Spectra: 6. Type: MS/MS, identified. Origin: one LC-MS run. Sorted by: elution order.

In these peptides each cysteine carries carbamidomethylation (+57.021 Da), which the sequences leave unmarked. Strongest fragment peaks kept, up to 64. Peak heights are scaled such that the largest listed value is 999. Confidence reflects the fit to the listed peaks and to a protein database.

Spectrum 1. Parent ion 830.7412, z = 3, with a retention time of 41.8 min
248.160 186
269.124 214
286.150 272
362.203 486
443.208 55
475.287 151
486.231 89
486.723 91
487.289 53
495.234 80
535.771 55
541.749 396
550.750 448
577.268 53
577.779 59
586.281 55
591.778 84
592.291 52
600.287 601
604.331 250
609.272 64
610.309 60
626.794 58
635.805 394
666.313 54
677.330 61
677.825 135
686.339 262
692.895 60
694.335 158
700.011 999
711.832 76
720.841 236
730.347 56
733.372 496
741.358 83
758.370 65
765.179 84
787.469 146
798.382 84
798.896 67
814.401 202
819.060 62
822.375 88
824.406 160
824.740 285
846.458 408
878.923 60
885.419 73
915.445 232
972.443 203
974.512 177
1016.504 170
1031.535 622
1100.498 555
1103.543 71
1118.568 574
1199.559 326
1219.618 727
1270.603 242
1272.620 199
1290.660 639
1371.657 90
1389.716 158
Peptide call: ERPPSSSSGSQVATSGQLEEINTK at M+1 (0.90)
Modified residues: none
Calculated mass: 2488.2041 Da
Backbone bonds with an ion: 16 of 23
Protein: One cut domain family member 2 (ONECUT2, O95948)
Neutral mass: 2489.202 Da (M+1 peak)
Labelled peaks:
248.160 186 y2
269.124 214 b2-NH3
286.150 272 b2
362.203 486 y3
443.208 55 b9 2+
475.287 151 y4
486.231 89 unknown
486.723 91 b10 2+
487.289 53 unknown
495.234 80 unknown
535.771 55 unknown
541.749 396 b11-H2O 2+
550.750 448 b11 2+
577.268 53 unknown
577.779 59 unknown
586.281 55 unknown
591.778 84 b12-NH3 2+
592.291 52 unknown
600.287 601 b12 2+
604.331 250 y5
609.272 64 unknown
610.309 60 y11 2+
626.794 58 b13-H2O 2+
635.805 394 b13 2+
666.313 54 unknown
677.330 61 b14-H2O 2+
677.825 135 b14-NH3 2+
686.339 262 b14 2+
692.895 60 unknown
694.335 158 unknown
700.011 999 unknown
711.832 76 unknown
720.841 236 b15-H2O 2+
730.347 56 unknown
733.372 496 y6
741.358 83 b7
758.370 65 unknown
765.179 84 unknown
787.469 146 unknown
798.382 84 unknown
798.896 67 unknown
814.401 202 unknown
819.060 62 unknown
822.375 88 b17 2+
824.406 160 precursor-H2O 3+
824.740 285 precursor-NH3 3+
846.458 408 y7
878.923 60 b18 2+
885.419 73 b9
915.445 232 unknown
972.443 203 b10
974.512 177 y8
1016.504 170 unknown
1031.535 622 y9
1100.498 555 b11
1103.543 71 unknown
1118.568 574 y10
1199.559 326 b12
1219.618 727 y11
1270.603 242 b13
1272.620 199 unknown
1290.660 639 y12
1371.657 90 b14
1389.716 158 y13

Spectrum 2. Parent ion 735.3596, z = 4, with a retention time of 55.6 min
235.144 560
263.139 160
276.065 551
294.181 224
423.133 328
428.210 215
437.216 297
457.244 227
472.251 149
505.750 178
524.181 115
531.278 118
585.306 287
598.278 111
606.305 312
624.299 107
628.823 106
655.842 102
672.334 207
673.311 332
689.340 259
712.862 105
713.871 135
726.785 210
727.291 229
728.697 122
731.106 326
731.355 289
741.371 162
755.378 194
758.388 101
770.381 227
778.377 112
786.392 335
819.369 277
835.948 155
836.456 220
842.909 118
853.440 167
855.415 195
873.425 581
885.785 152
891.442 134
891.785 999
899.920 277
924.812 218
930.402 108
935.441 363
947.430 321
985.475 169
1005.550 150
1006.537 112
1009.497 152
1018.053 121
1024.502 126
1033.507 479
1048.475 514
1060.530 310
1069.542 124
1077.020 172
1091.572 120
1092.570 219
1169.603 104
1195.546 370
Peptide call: RLNECISPVANEMNHLPAHSHDLQR (0.90)
Modified residues: only the fixed ones
Calculated mass: 2937.4086 Da
Mass error: +0.2 ppm
Backbone bonds with an ion: 11 of 24
Protein: Nuclear autoantigen Sp-100 (SP100, P23497)
Neutral mass: 2937.409 Da
Labelled peaks:
235.144 560 unknown
263.139 160 unknown
276.065 551 unknown
294.181 224 unknown
423.133 328 unknown
428.210 215 b7-H2O 2+
437.216 297 b7 2+
457.244 227 unknown
472.251 149 unknown
505.750 178 unknown
524.181 115 unknown
531.278 118 unknown
585.306 287 unknown
598.278 111 unknown
606.305 312 unknown
624.299 107 unknown
628.823 106 unknown
655.842 102 y11 2+
672.334 207 unknown
673.311 332 b5
689.340 259 y18 3+
712.862 105 y12 2+
713.871 135 unknown
726.785 210 unknown
727.291 229 unknown
728.697 122 b19 3+
731.106 326 precursor-NH3 4+
731.355 289 precursor-NH3 4+ isotope
741.371 162 unknown
755.378 194 y6
758.388 101 unknown
770.381 227 unknown
778.377 112 y13 2+
786.392 335 b6
819.369 277 unknown
835.948 155 unknown
836.456 220 unknown
842.909 118 y14 2+
853.440 167 unknown
855.415 195 b7-H2O
873.425 581 b7
885.785 152 unknown
891.442 134 unknown
891.785 999 unknown
899.920 277 y15 2+
924.812 218 unknown
930.402 108 unknown
935.441 363 y16 2+
947.430 321 unknown
985.475 169 unknown
1005.550 150 unknown
1006.537 112 unknown
1009.497 152 unknown
1018.053 121 unknown
1024.502 126 y18-H2O 2+
1033.507 479 y18 2+
1048.475 514 unknown
1060.530 310 y9
1069.542 124 b9
1077.020 172 y19 2+
1091.572 120 unknown
1092.570 219 unknown
1169.603 104 unknown
1195.546 370 unknown

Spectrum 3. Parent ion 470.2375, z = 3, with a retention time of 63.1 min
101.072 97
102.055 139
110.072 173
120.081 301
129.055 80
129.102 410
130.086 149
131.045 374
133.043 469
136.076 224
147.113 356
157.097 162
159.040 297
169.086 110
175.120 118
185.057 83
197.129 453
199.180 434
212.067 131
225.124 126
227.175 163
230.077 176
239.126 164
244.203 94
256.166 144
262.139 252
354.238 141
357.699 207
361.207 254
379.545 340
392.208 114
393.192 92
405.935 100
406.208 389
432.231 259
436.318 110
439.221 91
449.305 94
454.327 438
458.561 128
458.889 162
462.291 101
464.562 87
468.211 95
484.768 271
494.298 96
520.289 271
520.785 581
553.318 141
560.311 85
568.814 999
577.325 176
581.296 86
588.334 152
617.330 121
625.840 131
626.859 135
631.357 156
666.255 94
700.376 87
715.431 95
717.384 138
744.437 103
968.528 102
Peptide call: [Carbamyl]-DNPASHLHFSIK (0.99)
Modified residues: carbamylation on the N-terminus
Calculated mass: 1407.6895 Da
Mass error: +0.8 ppm
Backbone bonds with an ion: 8 of 11
Protein: Transcription initiation factor TFIID subunit 2 (TAF2, Q6P1X5)
Neutral mass: 1407.691 Da
Labelled peaks:
101.072 97 unknown
102.055 139 unknown
110.072 173 Imm-H
120.081 301 Imm-F
129.055 80 unknown
129.102 410 y1-H2O
130.086 149 y1-NH3
131.045 374 a1
133.043 469 unknown
136.076 224 unknown
147.113 356 y1
157.097 162 unknown
159.040 297 b1
169.086 110 unknown
175.120 118 unknown
185.057 83 unknown
197.129 453 unknown
199.180 434 unknown
212.067 131 unknown
225.124 126 unknown
227.175 163 unknown
230.077 176 unknown
239.126 164 unknown
244.203 94 unknown
256.166 144 unknown
262.139 252 unknown
354.238 141 unknown
357.699 207 unknown
361.207 254 unknown
379.545 340 y10 3+
392.208 114 unknown
393.192 92 unknown
405.935 100 unknown
406.208 389 unknown
432.231 259 unknown
436.318 110 unknown
439.221 91 unknown
449.305 94 unknown
454.327 438 unknown
458.561 128 unknown
458.889 162 unknown
462.291 101 unknown
464.562 87 precursor-NH3 3+
468.211 95 unknown
484.768 271 y8 2+
494.298 96 y4
520.289 271 y9 2+
520.785 581 unknown
553.318 141 unknown
560.311 85 unknown
568.814 999 y10 2+
577.325 176 unknown
581.296 86 unknown
588.334 152 unknown
617.330 121 y11-NH3 2+
625.840 131 y11 2+
626.859 135 unknown
631.357 156 y5
666.255 94 unknown
700.376 87 unknown
715.431 95 unknown
717.384 138 unknown
744.437 103 y6
968.528 102 y8

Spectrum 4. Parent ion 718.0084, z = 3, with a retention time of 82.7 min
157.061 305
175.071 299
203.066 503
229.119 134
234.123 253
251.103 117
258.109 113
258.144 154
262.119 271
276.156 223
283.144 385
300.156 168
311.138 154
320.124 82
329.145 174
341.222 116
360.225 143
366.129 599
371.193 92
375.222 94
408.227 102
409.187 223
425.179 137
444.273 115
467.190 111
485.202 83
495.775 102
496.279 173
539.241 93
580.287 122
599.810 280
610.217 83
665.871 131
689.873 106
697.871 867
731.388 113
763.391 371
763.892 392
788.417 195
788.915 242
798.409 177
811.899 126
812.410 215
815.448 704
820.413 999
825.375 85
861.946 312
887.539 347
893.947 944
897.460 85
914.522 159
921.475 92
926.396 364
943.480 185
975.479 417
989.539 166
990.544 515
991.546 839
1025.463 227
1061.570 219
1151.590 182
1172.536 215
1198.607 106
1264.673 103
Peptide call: SDYFNMPVHM[Oxidation]VPTELVEK (0.99)
Modified residues: oxidation on M10
Calculated mass: 2151.0017 Da
Mass error: +0.8 ppm
Backbone bonds with an ion: 10 of 17
Neutral mass: 2151.003 Da
Labelled peaks:
157.061 305 unknown
175.071 299 a2
203.066 503 b2
229.119 134 VE internal
234.123 253 unknown
251.103 117 unknown
258.109 113 unknown
258.144 154 y2-H2O
262.119 271 unknown
276.156 223 y2
283.144 385 YF-CO internal
300.156 168 unknown
311.138 154 YF internal
320.124 82 unknown
329.145 174 unknown
341.222 116 unknown
360.225 143 unknown
366.129 599 b3
371.193 92 unknown
375.222 94 y3
408.227 102 y7 2+
409.187 223 unknown
425.179 137 YFN internal
444.273 115 unknown
467.190 111 unknown
485.202 83 unknown
495.775 102 unknown
496.279 173 unknown
539.241 93 unknown
580.287 122 PVHM[Oxidation]V internal
599.810 280 y10 2+
610.217 83 b5-NH3
665.871 131 y12-CH4SO 2+
689.873 106 unknown
697.871 867 y12 2+
731.388 113 y13-CH4SO 2+
763.391 371 y13 2+
763.892 392 y13 2+ isotope
788.417 195 y14-CH4SO 2+
788.915 242 y14-CH4SO 2+ isotope
798.409 177 unknown
811.899 126 y14-NH3 2+
812.410 215 unknown
815.448 704 y7
820.413 999 y14 2+
825.375 85 unknown
861.946 312 y15-CH4SO 2+
887.539 347 unknown
893.947 944 y15 2+
897.460 85 unknown
914.522 159 y8
921.475 92 unknown
926.396 364 unknown
943.480 185 y16-CH4SO 2+
975.479 417 y16 2+
989.539 166 unknown
990.544 515 unknown
991.546 839 unknown
1025.463 227 unknown
1061.570 219 unknown
1151.590 182 unknown
1172.536 215 unknown
1198.607 106 y10
1264.673 103 unknown
Probable second peptide in the scan: NFFVCQVCGFR/2 at m/z 717.33, with 262.119 = b2; 409.187 = b3; 539.241 = y4; 926.396 = y7; 1025.463 = y8; 1172.536 = y9

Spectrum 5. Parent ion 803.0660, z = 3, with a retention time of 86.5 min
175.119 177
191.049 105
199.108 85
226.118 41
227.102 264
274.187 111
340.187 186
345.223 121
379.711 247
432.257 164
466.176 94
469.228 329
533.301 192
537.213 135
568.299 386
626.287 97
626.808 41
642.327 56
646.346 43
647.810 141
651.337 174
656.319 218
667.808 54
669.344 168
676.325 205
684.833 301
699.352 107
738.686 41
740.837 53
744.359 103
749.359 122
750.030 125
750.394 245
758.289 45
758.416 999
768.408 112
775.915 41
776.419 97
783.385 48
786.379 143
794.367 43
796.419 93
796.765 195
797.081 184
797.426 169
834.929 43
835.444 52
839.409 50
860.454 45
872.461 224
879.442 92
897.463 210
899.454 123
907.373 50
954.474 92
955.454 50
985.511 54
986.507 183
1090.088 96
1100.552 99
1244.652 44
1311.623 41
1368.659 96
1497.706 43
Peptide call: [Carbamyl]-VPEIEVTVEGPNNNNPQTSAVR (0.99)
Modified residues: carbamylation on the N-terminus
Calculated mass: 2406.1775 Da
Mass error: -0.6 ppm
Backbone bonds with an ion: 12 of 21
Protein: General transcription factor II-I (GTF2I, P78347)
Neutral mass: 2406.176 Da
Labelled peaks:
175.119 177 y1
191.049 105 unknown
199.108 85 PE-CO internal
226.118 41 PQ internal
227.102 264 PE internal
274.187 111 y2
340.187 186 PEI internal
345.223 121 y3
379.711 247 y7 2+
432.257 164 y4
466.176 94 unknown
469.228 329 PEIE internal
533.301 192 y5
537.213 135 unknown
568.299 386 PEIEV internal
626.287 97 unknown
626.808 41 unknown
642.327 56 unknown
646.346 43 unknown
647.810 141 y12-NH3 2+
651.337 174 unknown
656.319 218 y12 2+
667.808 54 unknown
669.344 168 PEIEVT internal
676.325 205 y13-NH3 2+
684.833 301 y13 2+
699.352 107 unknown
738.686 41 unknown
740.837 53 y14-NH3 2+
744.359 103 unknown
749.359 122 y14 2+
750.030 125 unknown
750.394 245 unknown
758.289 45 unknown
758.416 999 y7
768.408 112 unknown
775.915 41 unknown
776.419 97 unknown
783.385 48 unknown
786.379 143 unknown
794.367 43 unknown
796.419 93 unknown
796.765 195 unknown
797.081 184 unknown
797.426 169 unknown
834.929 43 unknown
835.444 52 unknown
839.409 50 unknown
860.454 45 unknown
872.461 224 y8
879.442 92 unknown
897.463 210 unknown
899.454 123 unknown
907.373 50 unknown
954.474 92 y18-H2O 2+
955.454 50 unknown
985.511 54 unknown
986.507 183 y9
1090.088 96 unknown
1100.552 99 y10
1244.652 44 unknown
1311.623 41 y12
1368.659 96 y13
1497.706 43 y14

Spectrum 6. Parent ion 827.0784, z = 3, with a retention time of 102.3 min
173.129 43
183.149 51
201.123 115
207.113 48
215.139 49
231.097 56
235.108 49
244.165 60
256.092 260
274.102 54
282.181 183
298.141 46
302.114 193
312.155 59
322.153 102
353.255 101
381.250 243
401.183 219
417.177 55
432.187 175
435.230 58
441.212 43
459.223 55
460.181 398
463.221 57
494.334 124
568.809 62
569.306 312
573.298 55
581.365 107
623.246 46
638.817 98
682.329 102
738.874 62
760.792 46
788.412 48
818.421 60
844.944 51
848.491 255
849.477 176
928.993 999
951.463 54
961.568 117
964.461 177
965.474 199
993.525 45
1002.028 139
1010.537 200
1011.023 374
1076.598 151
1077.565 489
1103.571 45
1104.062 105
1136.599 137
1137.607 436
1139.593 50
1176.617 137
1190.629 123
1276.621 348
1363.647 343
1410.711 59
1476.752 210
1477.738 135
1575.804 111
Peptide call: [Carbamyl]-TEWYPALVISPSCNDDITVKK (0.90)
Modified residues: carbamylation on the N-terminus
Calculated mass: 2478.2101 Da
Mass error: +1.3 ppm
Backbone bonds with an ion: 8 of 20
Protein: AT-rich interactive domain-containing protein 4A (ARID4A, P29374)
Neutral mass: 2478.213 Da
Labelled peaks:
173.129 43 unknown
183.149 51 unknown
201.123 115 unknown
207.113 48 unknown
215.139 49 unknown
231.097 56 unknown
235.108 49 unknown
244.165 60 unknown
256.092 260 b2-H2O
274.102 54 b2
282.181 183 PAL internal
298.141 46 unknown
302.114 193 unknown
312.155 59 unknown
322.153 102 unknown
353.255 101 unknown
381.250 243 PALV internal
401.183 219 unknown
417.177 55 unknown
432.187 175 a3
435.230 58 unknown
441.212 43 unknown
459.223 55 unknown
460.181 398 b3
463.221 57 unknown
494.334 124 PALVI internal
568.809 62 unknown
569.306 312 unknown
573.298 55 unknown
581.365 107 PALVIS internal
623.246 46 b4
638.817 98 y11 2+
682.329 102 y12 2+
738.874 62 y13 2+
760.792 46 unknown
788.412 48 y14 2+
818.421 60 unknown
844.944 51 y15 2+
848.491 255 unknown
849.477 176 unknown
928.993 999 y17 2+
951.463 54 unknown
961.568 117 unknown
964.461 177 unknown
965.474 199 unknown
993.525 45 unknown
1002.028 139 y18-NH3 2+
1010.537 200 y18 2+
1011.023 374 unknown
1076.598 151 unknown
1077.565 489 unknown
1103.571 45 y19 2+
1104.062 105 unknown
1136.599 137 unknown
1137.607 436 unknown
1139.593 50 unknown
1176.617 137 unknown
1190.629 123 unknown
1276.621 348 y11
1363.647 343 y12
1410.711 59 unknown
1476.752 210 y13
1477.738 135 unknown
1575.804 111 y14

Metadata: Organism of origin: Homo sapiens. Protease used: trypsin. For these spectra the fragmentation method was HCD.